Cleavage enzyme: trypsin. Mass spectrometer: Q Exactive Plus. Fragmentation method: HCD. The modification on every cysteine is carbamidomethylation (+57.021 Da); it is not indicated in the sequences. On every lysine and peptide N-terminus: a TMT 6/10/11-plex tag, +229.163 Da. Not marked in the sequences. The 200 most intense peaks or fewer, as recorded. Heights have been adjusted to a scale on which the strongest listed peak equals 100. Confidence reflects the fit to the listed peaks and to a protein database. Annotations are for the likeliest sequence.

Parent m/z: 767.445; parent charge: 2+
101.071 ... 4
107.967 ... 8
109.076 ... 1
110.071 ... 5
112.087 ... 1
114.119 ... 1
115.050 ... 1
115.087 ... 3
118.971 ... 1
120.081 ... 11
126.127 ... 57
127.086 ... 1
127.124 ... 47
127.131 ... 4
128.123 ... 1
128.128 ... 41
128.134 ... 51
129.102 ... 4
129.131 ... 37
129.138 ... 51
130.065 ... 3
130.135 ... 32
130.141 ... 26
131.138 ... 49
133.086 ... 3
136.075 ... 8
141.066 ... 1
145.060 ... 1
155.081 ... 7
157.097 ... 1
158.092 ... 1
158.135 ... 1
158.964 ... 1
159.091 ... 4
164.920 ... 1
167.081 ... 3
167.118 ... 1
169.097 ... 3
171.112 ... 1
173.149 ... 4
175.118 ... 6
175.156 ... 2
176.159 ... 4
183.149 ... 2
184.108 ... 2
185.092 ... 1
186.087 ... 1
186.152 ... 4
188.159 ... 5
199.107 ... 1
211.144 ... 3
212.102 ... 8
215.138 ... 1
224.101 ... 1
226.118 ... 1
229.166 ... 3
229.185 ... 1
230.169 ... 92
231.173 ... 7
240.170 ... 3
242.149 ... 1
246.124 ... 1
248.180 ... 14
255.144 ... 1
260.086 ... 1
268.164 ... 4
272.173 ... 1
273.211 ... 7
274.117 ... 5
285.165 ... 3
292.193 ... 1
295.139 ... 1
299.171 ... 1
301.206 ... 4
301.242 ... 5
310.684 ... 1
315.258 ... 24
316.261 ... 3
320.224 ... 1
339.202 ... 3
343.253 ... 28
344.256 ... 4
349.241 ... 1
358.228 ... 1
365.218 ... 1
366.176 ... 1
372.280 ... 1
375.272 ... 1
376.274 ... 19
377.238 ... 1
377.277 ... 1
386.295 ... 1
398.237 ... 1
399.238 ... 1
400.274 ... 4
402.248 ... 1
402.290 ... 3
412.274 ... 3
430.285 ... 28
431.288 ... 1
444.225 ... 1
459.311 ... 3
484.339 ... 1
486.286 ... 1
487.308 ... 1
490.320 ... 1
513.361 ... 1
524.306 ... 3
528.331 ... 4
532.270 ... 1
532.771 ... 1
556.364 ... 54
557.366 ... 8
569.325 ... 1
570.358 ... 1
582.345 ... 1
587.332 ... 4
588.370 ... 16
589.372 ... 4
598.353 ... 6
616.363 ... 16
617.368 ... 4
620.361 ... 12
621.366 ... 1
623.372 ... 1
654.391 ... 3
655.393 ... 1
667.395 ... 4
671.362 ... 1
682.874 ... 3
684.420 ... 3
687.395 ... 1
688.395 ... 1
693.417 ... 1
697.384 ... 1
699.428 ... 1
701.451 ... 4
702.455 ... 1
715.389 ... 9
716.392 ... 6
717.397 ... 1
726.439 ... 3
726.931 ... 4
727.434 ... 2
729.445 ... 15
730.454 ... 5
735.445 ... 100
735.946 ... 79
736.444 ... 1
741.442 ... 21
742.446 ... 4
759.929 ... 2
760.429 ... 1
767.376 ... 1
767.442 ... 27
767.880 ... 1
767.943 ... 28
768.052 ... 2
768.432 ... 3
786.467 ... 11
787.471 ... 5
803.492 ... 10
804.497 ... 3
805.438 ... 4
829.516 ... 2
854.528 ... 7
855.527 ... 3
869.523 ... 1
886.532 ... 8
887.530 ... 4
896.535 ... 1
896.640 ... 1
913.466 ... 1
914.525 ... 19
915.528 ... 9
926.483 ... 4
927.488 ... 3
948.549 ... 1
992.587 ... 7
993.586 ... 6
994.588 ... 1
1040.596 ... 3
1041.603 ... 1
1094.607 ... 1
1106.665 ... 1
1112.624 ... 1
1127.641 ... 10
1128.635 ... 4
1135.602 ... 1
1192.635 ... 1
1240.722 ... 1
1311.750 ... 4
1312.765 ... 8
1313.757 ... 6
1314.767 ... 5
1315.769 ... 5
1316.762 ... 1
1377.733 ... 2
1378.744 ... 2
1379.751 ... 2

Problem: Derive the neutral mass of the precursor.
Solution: Multiplying (m/z − 1.00728) by 2 gives a neutral mass of 1532.875 Da.

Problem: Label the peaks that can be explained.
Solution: y1 376.274, y3 620.361, y5 805.438, b1 343.253, b2 430.285, b3 616.363, b4 729.445, b5 786.467, b6 914.525, y2-CH4SO 459.311, y3-CH4SO 556.364, y4-CH4SO 684.420, y5-CH4SO 741.442, y6-CH4SO 854.528, y8-CH4SO 1127.641, b2-H2O 412.274, b3-H2O 598.353, a1 315.258, a2 402.290, a3 588.370, a4 701.451, a6 886.532, parent-CH4SO++ 735.445, parent++ 767.442, int(LGQ) 299.171, int(SWLG) 444.225, imm(Q) 101.071, imm(W) 159.091, cleaved tag 230.169, tag reporter 126.127, tag reporter 127.124, tag reporter 127.131, tag reporter 128.123, tag reporter 128.128, tag reporter 128.134, tag reporter 129.131, tag reporter 129.138, tag reporter 130.135, tag reporter 130.141, tag reporter 131.138, cleaved tag M+1 231.173, a1 M+1 316.261, b1 M+1 344.256, y1 M+1 377.277, b2 M+1 431.288, y3-CH4SO M+1 557.366, a3 M+1 589.372, b3 M+1 617.368, y3 M+1 621.366, a4 M+1 702.455, b4 M+1 730.454, parent-CH4SO++ M+1 735.946, parent-CH4SO++ M+2 736.444, y5-CH4SO M+1 742.446, parent++ M+1 767.943, b5 M+1 787.471, y6-CH4SO M+1 855.527, a6 M+1 887.530, b6 M+1 915.528, y8-CH4SO M+1 1128.635

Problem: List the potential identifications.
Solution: ISWLGQPM[Oxidation]K
Estimated probability: 0.99

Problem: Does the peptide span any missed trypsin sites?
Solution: None present.

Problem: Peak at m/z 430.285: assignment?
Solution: The peak at m/z 430.285 is the ion b2, which here means the first 2 residues (IS), charge 1+.